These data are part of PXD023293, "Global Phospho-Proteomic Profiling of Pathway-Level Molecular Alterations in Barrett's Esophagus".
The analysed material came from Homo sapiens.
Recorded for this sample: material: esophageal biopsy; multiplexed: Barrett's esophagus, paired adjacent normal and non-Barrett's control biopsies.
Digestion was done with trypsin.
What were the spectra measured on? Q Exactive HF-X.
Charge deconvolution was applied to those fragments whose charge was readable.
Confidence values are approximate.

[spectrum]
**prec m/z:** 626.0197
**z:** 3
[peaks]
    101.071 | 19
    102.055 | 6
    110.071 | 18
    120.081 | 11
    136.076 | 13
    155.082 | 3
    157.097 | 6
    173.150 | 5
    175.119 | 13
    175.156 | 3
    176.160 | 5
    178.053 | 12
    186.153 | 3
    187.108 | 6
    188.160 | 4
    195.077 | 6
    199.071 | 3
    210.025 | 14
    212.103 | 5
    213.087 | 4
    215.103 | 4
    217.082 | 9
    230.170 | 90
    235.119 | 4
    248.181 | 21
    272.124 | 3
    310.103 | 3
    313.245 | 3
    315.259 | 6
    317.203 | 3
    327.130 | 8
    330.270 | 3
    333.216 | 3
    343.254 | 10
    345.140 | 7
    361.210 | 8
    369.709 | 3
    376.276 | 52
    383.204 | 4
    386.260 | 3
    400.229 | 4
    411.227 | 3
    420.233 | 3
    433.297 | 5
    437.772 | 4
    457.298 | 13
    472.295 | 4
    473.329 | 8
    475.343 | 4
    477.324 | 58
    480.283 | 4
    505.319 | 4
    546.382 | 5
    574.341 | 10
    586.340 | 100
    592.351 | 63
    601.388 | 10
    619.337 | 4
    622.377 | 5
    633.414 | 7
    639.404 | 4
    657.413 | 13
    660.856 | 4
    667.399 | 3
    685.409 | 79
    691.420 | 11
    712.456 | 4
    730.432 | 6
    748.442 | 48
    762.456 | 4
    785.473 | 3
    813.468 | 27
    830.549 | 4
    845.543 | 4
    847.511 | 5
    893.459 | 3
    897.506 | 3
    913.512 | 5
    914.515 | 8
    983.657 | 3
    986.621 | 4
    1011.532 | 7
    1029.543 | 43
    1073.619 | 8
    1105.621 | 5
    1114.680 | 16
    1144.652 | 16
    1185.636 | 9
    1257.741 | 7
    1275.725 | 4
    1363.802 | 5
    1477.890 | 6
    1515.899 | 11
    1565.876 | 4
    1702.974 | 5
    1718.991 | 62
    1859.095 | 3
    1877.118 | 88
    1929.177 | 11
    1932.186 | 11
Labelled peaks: b3 586.340 | cleaved tag 230.170 | b4 685.409 | y3 592.351 | y2 477.324 | y1 376.276 | y5 748.442 | b7 1029.543 | b5 813.468 | Imm-Q 101.071 | b2 457.298 | a4 657.413 | y4 691.420 | y3-H2O 574.341 | b1 343.254 | b9 1185.636 | internal-TD 217.082 | internal-QTD-H2O 327.130 | b6 914.515 | b7-H2O 1011.532 | internal-QTD 345.140 | Imm-E 102.055 | internal-VG 157.097 | y5-H2O 730.432 | internal-DV-CO 187.108 | a1 315.259 | y6 847.511 | internal-DV 215.103 | internal-DVG 272.124 | b4-H2O 667.399 | internal-TD-H2O 199.071 | a5 785.473
Best match: (+229.16)-INEVQTDVGVDTK(+229.16)
Posterior probability: 0.99
Chemical formula: C75[13C]8H140N18[15N]2O28 | Precursor mass error: +0.9 ppm | Matched intensity: 57% | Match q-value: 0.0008 | Protein's organism: Homo sapiens | Residues whose order the peaks leave open: none